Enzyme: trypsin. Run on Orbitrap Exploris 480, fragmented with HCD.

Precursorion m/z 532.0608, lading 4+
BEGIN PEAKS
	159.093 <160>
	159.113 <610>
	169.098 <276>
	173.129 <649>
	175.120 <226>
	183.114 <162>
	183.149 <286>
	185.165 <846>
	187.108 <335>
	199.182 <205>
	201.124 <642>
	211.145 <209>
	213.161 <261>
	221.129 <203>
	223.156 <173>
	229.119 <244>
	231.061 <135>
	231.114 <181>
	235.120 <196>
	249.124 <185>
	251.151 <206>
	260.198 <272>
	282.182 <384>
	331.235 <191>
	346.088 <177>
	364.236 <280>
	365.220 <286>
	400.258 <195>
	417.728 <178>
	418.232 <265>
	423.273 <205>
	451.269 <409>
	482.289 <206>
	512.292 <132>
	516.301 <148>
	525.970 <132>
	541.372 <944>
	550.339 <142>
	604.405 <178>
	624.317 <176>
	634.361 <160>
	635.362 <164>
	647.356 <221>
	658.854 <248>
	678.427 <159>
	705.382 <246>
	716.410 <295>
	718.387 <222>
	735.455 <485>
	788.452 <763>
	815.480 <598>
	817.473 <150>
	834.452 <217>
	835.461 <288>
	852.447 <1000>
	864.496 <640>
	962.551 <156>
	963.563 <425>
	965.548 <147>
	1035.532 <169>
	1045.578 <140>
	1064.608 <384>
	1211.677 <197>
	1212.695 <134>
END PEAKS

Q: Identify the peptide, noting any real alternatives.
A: VSLLHPPAVFTVEGHPLALK (confident, 99%)

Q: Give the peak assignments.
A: 541.372 is y5, 788.452 is y15++, 864.496 is y8, 159.113 is a2, 815.480 is b8, 735.455 is y7, 963.563 is y9, 451.269 is internal SLLH, 282.182 is b3-H2O, 1064.608 is y10, 187.108 is b2, 365.220 is internal PPAV, 364.236 is internal LLH, 169.098 is b2-H2O, 260.198 is y2, 482.289 is y9++, 1211.677 is y11, 331.235 is y3, 678.427 is y6, 550.339 is b5, 512.292 is internal PPAVF, 525.970 is y15+++

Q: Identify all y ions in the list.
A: y2, y3, y5, y6, y7, y8, y9, y10, y11 and y15.

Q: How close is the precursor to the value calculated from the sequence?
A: That is an error of +2.1 ppm, since the calculated m/z is 532.0597.

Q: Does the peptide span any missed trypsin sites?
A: None.

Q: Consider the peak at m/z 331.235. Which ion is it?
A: Peak at m/z 331.235, assigned y3: the last 3 residues (ALK), charge 1+.